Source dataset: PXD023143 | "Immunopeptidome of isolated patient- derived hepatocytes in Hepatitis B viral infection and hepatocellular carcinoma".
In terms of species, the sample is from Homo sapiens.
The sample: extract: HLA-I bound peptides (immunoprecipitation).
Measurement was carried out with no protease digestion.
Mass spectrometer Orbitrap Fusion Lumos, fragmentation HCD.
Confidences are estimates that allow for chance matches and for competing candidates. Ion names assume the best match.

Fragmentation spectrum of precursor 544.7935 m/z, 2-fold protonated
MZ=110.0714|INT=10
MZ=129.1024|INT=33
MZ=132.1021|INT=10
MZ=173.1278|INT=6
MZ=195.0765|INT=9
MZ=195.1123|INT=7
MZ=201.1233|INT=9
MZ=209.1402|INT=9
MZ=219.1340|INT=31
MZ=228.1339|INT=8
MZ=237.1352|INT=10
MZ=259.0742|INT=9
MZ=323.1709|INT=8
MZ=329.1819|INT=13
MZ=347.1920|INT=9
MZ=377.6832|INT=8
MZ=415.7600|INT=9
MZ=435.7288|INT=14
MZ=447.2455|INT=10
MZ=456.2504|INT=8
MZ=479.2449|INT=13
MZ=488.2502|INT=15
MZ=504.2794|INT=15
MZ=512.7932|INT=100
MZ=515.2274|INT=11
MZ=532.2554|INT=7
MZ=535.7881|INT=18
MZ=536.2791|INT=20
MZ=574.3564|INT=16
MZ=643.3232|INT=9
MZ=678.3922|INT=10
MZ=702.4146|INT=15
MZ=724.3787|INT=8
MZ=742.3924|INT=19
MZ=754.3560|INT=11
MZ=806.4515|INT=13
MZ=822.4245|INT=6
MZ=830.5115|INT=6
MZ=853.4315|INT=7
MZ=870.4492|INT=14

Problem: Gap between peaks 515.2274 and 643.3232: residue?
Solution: The difference is 128.0958, which corresponds to lysine (K), residue mass 128.0950.

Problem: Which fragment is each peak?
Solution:
- y1+ +L, 132.10
- y2+ +S, 219.13
- y3+ +Q, 347.19
- y5+ +KV, 574.36
- y6+ +Q, 702.41
- y7+ +K, 830.51
- y7++, 415.76
- b2+ +(pyro)-QM(ox), 259.07
- b4+ +KQ, 515.23
- b5+ +K, 643.32
- b6+ +V, 742.39
- b7+ +Q, 870.45
- b7++, 435.73
- b8++ +S, 479.24
- y2-H2O+, 201.12
- y3-H2O+, 329.18
- b2-CH4SO+, 195.08
- b3-CH4SO+, 323.17
- b6-CH4SO+, 678.39
- b6-H2O+, 724.38
- b7-CH4SO+, 806.45
- b7-NH3+, 853.43
- precursor-CH4SO++, 512.79
- precursor-H2O++, 535.79
- precursor-NH3++, 536.28
- internal VQ, 228.13

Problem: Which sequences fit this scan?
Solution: (pyro)-QM(ox)KQKVQSL (0.99)

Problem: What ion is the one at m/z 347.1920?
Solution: The peak at m/z 347.1920 is y3+: the last 3 residues (QSL), charge 1+.

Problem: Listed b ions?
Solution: b2, b4, b5, b6, b7 and b8.

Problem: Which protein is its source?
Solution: Endoplasmic reticulum membrane sensor NFE2L1 (NFE2L1, Q14494), residues 709 to 717.

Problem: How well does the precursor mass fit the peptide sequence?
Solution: The m/z calculates to 544.7921, so the error is +2.6 ppm.